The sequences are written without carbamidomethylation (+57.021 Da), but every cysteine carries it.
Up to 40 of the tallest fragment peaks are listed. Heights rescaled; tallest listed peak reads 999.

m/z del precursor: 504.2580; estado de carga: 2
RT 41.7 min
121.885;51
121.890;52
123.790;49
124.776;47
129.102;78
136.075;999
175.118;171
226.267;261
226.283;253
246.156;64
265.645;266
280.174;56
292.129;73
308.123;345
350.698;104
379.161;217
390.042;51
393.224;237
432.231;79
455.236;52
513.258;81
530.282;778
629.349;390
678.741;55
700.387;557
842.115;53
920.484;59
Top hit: SGYAVHFAR
Chance of being right: 99%
Also possible: none close
Formula: C46H66N14O12
Precursor error: +3.0 ppm
Explained intensity: 81%
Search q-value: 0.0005
Neutral mass: 1006.501 Da
Ion assignments:
121.885;51 n/a
121.890;52 n/a
123.790;49 n/a
124.776;47 n/a
129.102;78 n/a
136.075;999 immonium Y
175.118;171 y1
226.267;261 n/a
226.283;253 n/a
246.156;64 y2
265.645;266 y4++
280.174;56 n/a
292.129;73 int. GYA
308.123;345 b3
350.698;104 y6++
379.161;217 b4
390.042;51 n/a
393.224;237 y3
432.231;79 y7++
455.236;52 int. AVHF
513.258;81 y4-NH3
530.282;778 y4
629.349;390 y5
678.741;55 n/a
700.387;557 y6
842.115;53 n/a
920.484;59 n/a

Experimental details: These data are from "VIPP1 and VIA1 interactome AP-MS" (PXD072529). The study covers Synechocystis sp. PCC 6803 and Chlamydomonas reinhardtii. Digitonin lysis, anti-VIPP1 (Protein A Dynabeads) or anti-FLAG M2 immunoprecipitation, SDS-PAGE, in-gel reduction, alkylation and trypsin digestion; nano-LC C18 with Orbitrap Exploris 480 FAIMS DDA or Orbitrap Astral DIA. The sample: extract: co-immunoprecipitation eluate, in-gel trypsin digest. Proteolytic enzyme: trypsin. Fragmentation type: HCD.